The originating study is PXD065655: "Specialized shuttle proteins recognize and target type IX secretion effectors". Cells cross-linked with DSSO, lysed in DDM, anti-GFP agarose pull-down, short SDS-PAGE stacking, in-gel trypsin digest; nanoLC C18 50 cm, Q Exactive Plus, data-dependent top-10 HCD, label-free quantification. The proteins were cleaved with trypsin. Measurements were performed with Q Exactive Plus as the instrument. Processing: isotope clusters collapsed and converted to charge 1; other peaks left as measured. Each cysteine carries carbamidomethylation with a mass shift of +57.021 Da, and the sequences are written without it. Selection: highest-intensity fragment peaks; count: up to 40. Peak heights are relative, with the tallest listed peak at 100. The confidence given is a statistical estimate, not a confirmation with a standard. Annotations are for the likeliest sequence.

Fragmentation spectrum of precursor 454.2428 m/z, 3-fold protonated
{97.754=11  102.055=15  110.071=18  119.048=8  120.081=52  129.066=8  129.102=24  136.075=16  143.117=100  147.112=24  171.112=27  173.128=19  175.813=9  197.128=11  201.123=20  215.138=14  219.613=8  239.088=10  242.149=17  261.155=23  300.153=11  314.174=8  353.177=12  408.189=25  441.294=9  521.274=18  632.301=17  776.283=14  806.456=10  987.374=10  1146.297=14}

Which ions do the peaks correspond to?
m/z 102.055: immonium E
m/z 129.102: y1-H2O
m/z 143.117: a2
m/z 147.112: y1
m/z 171.112: b2
m/z 242.149: int QI
m/z 261.155: y2
m/z 300.153: b3
m/z 408.189: y3
m/z 521.274: y4
m/z 632.301: y5-NH3

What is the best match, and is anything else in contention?
- GLELAVEQIM[Oxidation]NK (confidence 99%)